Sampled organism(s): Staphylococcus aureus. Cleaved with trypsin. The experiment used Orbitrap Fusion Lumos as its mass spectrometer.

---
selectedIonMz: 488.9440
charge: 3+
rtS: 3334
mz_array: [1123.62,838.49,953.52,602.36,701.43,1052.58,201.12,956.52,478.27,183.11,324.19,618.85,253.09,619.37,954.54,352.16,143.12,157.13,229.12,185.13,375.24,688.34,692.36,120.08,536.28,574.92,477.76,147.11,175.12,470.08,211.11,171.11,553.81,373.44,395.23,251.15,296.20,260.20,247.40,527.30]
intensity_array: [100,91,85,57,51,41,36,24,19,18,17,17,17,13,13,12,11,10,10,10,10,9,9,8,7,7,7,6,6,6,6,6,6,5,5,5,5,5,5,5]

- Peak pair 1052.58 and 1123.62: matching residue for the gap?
  Gap: 71.04 | Match: alanine (A) | Residue mass: 71.04

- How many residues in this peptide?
  It contains 13 residues.

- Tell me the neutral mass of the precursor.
  It comes to 1463.810 Da, via (m/z − 1.00728) × 3.

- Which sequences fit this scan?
  1. EVLAVDHVNLSIR - 0.99

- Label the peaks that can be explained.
  143.12 -> internal AV-CO, 157.13 -> internal LA-CO, 171.11 -> internal AV, 175.12 -> y1+, 185.13 -> internal LA, 201.12 -> a2+, 211.11 -> b2-H2O+, 229.12 -> b2+, 253.09 -> internal DH, 324.19 -> b3-H2O+, 352.16 -> internal VDH, 375.24 -> y3+, 395.23 -> b4-H2O+, 602.36 -> y5+, 618.85 -> y11++, 701.43 -> y6+, 838.49 -> y7+, 953.52 -> y8+, 1052.58 -> y9+, 1123.62 -> y10+